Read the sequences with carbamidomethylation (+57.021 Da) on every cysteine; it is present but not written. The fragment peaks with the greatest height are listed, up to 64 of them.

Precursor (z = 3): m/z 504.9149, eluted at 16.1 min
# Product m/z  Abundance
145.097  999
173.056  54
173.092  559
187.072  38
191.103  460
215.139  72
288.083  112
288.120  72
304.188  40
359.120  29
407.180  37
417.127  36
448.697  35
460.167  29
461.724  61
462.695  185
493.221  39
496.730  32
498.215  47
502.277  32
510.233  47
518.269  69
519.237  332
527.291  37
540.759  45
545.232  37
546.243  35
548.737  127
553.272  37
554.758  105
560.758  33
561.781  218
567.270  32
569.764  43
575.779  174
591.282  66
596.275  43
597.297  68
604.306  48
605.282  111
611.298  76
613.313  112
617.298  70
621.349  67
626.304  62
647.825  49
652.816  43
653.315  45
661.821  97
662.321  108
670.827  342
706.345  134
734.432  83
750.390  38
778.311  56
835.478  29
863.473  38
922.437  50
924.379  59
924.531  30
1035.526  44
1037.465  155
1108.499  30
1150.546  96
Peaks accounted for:
mz,ion
145.097,a2
173.056,int(DG)
173.092,b2
187.072,int(AD)
191.103,y2
215.139,int(IT)
288.083,int(DGD)
288.120,b3
304.188,y3
359.120,int(ADGD)
417.127,int(DGDE)
460.167,b5
527.291,y10²⁺
548.737,b11²⁺
596.275,b12-H2O²⁺
604.306,y12-H2O²⁺
605.282,b12²⁺
613.313,y12²⁺
652.816,b13-H2O²⁺
653.315,b13-H2O²⁺ 13C
661.821,b13²⁺
662.321,b13²⁺ 13C
670.827,y13²⁺
706.345,y14²⁺
924.531,y9
What it could be:
1. TADGDEGGKHQLITA, 0.99
Calculated monoisotopic mass: 1511.7216 Da
Precursor mass error: +0.8 ppm
Backbone bonds with an ion: 8 of 14
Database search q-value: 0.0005
Precursor neutral mass: 1511.723 Da
Specificity: one end was not made by the enzyme
Stretches of unproven order: G4-D5, G7-Q11, T14-A15

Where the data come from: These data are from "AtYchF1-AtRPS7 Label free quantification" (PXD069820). In terms of species, the sample is from Arabidopsis thaliana. Sample details: material: whole seedlings; time: 11 days old. Enzymatic digestion was performed using trypsin. These are HCD spectra acquired on Orbitrap Fusion Lumos.